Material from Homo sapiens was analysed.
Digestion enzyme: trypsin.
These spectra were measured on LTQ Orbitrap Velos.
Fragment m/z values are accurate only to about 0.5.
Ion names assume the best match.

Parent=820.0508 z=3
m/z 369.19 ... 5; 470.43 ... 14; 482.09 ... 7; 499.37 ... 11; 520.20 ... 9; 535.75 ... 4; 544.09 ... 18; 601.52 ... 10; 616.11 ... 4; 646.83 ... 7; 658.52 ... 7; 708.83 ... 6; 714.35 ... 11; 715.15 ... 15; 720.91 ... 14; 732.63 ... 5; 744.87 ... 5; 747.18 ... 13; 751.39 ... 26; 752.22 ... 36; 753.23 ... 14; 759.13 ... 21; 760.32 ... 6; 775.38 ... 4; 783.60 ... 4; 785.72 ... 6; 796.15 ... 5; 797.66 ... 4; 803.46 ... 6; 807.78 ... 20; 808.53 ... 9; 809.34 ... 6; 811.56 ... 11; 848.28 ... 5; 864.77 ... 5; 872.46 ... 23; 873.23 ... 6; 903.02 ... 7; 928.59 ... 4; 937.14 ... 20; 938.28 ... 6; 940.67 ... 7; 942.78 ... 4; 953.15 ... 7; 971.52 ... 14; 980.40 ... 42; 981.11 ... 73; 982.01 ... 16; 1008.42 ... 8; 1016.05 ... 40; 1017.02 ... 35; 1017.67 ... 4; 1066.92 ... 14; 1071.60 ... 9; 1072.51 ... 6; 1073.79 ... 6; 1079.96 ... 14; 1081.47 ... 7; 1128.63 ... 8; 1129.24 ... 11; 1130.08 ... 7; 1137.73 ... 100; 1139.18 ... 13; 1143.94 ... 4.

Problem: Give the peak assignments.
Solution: 470.43 y8(2+) | 499.37 b5 | 544.09 y9(2+) | 601.52 y10(2+) | 658.52 y11(2+) | 715.15 b7 | 751.39 y12(2+) or b13-H2O(2+) | 807.78 y13(2+) | 872.46 y14(2+) | 903.02 b15(2+) | 937.14 y15(2+) | 971.52 y16-H2O(2+) | 980.40 y16(2+) | 1016.05 y17(2+) | 1079.96 y18(2+) | 1128.63 y19-H2O(2+) | 1137.73 y19(2+)

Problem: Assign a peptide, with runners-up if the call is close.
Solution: ALDQASEEIWNDFREAAEAHR, probability 0.90

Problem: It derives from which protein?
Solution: Methionine aminopeptidase 2 (METAP2, P50579), residues 157 to 177.